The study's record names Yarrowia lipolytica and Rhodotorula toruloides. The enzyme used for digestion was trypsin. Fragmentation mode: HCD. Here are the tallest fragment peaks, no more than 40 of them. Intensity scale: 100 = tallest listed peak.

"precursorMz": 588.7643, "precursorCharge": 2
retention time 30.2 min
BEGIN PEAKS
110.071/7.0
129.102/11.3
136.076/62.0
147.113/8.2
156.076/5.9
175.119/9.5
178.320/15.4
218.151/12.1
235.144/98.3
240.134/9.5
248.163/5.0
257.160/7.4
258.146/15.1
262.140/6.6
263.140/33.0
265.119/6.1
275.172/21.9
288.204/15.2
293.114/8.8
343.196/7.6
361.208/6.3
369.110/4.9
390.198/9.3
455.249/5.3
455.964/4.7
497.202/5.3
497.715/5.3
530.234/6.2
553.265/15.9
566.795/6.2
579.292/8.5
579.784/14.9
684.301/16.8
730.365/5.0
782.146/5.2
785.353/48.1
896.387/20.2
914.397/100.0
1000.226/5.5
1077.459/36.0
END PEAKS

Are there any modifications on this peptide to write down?
No modification to report.

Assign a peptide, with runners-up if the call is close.
VYETMYDQK
How sure: 99%

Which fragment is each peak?
y1 +K = 147.113, y2 +Q = 275.172, y3 +D = 390.198, y4 +Y = 553.265, y5 +M = 684.301, y6 +T = 785.353, y7 +E = 914.397, y8 +Y = 1077.459, b2 +VY = 263.140, y1-H2O = 129.102, y2-H2O = 257.160, y2-NH3 = 258.146, y7-H2O = 896.387, y8-H2O²⁺ = 530.234, a2 = 235.144, YE-CO internal = 265.119, YE internal = 293.114, Imm-Y = 136.076